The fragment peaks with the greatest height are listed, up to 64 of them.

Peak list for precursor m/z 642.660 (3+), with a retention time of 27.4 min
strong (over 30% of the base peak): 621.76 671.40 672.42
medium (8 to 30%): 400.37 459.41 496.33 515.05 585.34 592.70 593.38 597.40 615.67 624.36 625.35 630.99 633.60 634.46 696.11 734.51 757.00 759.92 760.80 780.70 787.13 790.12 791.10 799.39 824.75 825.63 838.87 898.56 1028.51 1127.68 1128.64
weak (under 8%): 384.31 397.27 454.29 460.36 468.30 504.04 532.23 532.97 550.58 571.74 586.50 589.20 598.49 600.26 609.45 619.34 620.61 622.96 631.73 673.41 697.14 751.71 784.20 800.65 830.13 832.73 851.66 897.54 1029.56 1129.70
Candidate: MM[+15.9949]EKTFIMVKPDGVQR
Probability: 55%
Other possibilities: M[+15.9949]MEKTFIMVKPDGVQR (prob. 40%)
Source protein: Nucleoside diphosphate kinase (ndk, P31103)
Position in protein: 1-16
Observed mass: 1924.958 Da
Fragment ions for the first candidate:
384.31  y3-H2O
400.37  y7(2+)
459.41  y4
460.36  y4 isotope
515.05  b8(2+)
671.40  y6
672.42  y6 isotope
696.11  y12(2+)
734.51  b12(2+)
759.92  y13(2+)
799.39  y7
824.75  y14(2+)
897.54  b7
898.56  y8
1028.51  b8
1127.68  b9
1128.64  b9 isotope

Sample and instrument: The sample material stems from Bacillus subtilis subsp. subtilis str. 168. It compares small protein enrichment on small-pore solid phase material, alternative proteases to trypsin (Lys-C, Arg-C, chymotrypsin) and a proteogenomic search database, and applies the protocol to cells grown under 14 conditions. Sample conditions: strain: 168 trp+; material: cells (intracellular proteins); extract: Arg-C digest; method: LTQ Orbitrap Elite, CID. Proteins were subjected to digestion with trypsin. The technique used to fragment the peptides was CID. MS2 resolution: low (0.5 m/z tolerance).